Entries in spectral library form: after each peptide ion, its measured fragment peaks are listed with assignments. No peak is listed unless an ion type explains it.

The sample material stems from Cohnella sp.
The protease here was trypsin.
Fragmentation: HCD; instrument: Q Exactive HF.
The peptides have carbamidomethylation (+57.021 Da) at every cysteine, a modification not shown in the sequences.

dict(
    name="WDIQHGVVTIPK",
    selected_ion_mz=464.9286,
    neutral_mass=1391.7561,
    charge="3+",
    peaks={
    110.072: (25, "imm H"),
    129.103: (31, "y1-18"),
    130.087: (9, "y1-17"),
    147.113: (24, "y1"),
    159.092: (56, "imm W"),
    197.129: (19, "internal TI-18"),
    201.124: (9, "internal VT"),
    215.140: (22, "internal TI"),
    226.155: (18, "y2-18"),
    244.166: (100, "y2"),
    332.149: (7, "b5-17^2"),
    360.659: (12, "b6-17^2"),
    425.764: (8, "y8^2"),
    459.250: (25, "p-17^3"),
    557.374: (14, "y5"),
    603.845: (17, "y11^2"),
    713.460: (10, "y7"),
    819.379: (8, "b7-17")
}
)
Confidence: firm, 99%

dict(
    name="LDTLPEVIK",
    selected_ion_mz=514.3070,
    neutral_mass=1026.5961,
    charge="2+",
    peaks={
    102.055: (9, "imm E"),
    129.102: (36, "y1-18"),
    130.086: (17, "y1-17"),
    147.113: (27, "y1"),
    201.124: (44, "a2"),
    229.118: (48, "b2"),
    260.197: (9, "y2"),
    312.156: (20, "b3-18"),
    326.172: (26, "internal PEV"),
    330.167: (22, "b3"),
    359.266: (8, "y3"),
    439.253: (8, "internal LPEV"),
    585.359: (100, "y5"),
    698.446: (17, "y6"),
    799.494: (48, "y7"),
    914.523: (34, "y8")
}
)
Confidence: firm, 99%

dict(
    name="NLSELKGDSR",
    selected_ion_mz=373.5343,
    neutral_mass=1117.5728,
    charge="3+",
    peaks={
    175.120: (72, "y1"),
    200.140: (65, "a2"),
    262.152: (100, "y2"),
    281.651: (30, "y5^2"),
    338.192: (38, "y6^2"),
    393.709: (29, "y7-18^2"),
    434.202: (62, "y4"),
    446.229: (58, "y8^2"),
    562.296: (35, "y5")
}
)
Confidence: firm, 99%

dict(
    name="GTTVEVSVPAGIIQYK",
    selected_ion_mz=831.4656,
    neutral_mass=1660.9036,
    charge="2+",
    peaks={
    147.113: (6, "y1"),
    173.129: (5, "internal TV-28"),
    199.181: (9, "internal II-28"),
    201.124: (8, "internal TV"),
    227.176: (9, "internal II"),
    229.118: (7, "internal VE"),
    242.114: (18, "b3-18"),
    260.125: (7, "b3"),
    310.177: (5, "y2"),
    330.167: (6, "internal TVE"),
    339.204: (6, "internal PAGI"),
    341.183: (14, "b4-18"),
    359.195: (6, "b4"),
    438.233: (10, "y3"),
    470.225: (12, "b5-18"),
    488.238: (7, "b5"),
    551.324: (12, "y4"),
    569.294: (6, "b6-18"),
    580.348: (7, "internal PAGIIQ"),
    656.326: (15, "b7-18"),
    721.429: (6, "y6"),
    743.416: (5, "y14-18^2"),
    889.516: (100, "y8"),
    988.587: (13, "y9"),
    1075.616: (37, "y10"),
    1174.684: (17, "y11"),
    1303.734: (14, "y12")
}
)
Confidence: firm, 99%